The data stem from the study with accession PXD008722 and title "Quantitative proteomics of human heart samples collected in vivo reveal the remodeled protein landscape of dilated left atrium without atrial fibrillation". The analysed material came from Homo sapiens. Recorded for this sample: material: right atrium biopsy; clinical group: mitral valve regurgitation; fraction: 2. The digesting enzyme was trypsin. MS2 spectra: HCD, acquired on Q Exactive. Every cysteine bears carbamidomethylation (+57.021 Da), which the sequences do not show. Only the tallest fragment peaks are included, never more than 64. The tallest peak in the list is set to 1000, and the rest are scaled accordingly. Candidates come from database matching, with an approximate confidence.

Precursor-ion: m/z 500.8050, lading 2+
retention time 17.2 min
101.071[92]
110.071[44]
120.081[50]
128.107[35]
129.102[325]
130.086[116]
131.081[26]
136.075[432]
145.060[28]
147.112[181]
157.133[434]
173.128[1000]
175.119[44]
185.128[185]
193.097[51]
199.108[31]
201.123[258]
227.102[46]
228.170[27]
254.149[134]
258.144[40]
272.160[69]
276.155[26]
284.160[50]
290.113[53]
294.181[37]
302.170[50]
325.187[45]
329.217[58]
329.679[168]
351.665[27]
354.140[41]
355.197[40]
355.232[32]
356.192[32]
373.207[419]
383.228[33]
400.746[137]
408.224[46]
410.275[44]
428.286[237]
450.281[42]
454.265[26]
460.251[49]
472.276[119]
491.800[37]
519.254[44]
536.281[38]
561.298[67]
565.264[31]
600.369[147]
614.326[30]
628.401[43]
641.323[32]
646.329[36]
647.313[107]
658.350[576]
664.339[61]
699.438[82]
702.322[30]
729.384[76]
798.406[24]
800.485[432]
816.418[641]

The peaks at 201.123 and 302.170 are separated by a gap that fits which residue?
Spacing 101.047 -> threonine (T), residue mass 101.048.

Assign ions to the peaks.
147.112 → y1
276.155 → y2
373.207 → y3
472.276 → y4
600.369 → y5
699.438 → y6
800.485 → y7
400.746 → y7^2+
450.281 → y8^2+
201.123 → b2
302.170 → b3
628.401 → b6
129.102 → y1-H2O
130.086 → y1-NH3
258.144 → y2-H2O
355.197 → y3-H2O
454.265 → y4-H2O
284.160 → b3-H2O
383.228 → b4-H2O
173.128 → a2
491.800 → parent-H2O^2+
329.217 → internal-TVK
428.286 → internal-VTVK

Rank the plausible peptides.
#1 TVTVKVPQ(deam)K (prob. 99%)

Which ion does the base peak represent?
Peak at m/z 173.128, assigned a2: the first 2 residues (TV), charge 1+, minus CO.